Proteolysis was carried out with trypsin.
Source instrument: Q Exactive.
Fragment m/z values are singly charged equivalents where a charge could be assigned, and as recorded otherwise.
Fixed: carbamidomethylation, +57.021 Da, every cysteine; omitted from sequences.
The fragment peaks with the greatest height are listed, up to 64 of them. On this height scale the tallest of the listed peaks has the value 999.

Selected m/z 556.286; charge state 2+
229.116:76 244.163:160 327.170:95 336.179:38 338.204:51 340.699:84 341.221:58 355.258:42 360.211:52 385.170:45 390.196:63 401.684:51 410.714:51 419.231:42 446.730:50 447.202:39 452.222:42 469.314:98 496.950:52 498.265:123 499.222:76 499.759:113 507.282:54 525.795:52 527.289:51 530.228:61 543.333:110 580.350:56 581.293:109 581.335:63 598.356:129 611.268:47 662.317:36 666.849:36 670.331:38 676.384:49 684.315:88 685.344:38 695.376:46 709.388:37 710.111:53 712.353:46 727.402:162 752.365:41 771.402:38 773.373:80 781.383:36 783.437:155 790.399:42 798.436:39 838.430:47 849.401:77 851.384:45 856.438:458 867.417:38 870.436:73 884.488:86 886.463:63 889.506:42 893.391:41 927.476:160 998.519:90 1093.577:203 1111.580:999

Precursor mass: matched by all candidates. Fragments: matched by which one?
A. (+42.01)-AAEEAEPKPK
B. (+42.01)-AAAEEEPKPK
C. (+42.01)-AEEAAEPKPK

Option B. For the b and y ions, the match counts are 7 for A, 9 for B and 5 for C.

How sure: firm
Fragment annotation: 244.163 y2, 469.314 y4, 598.356 y5, 727.402 y6, 856.438 y7, 927.476 y8, 998.519 y9, 499.759 y9^2+, 385.170 b4, 580.350 y5-18, 581.335 y5-17, 709.388 y6-18, 838.430 y7-18, 851.384 b8-17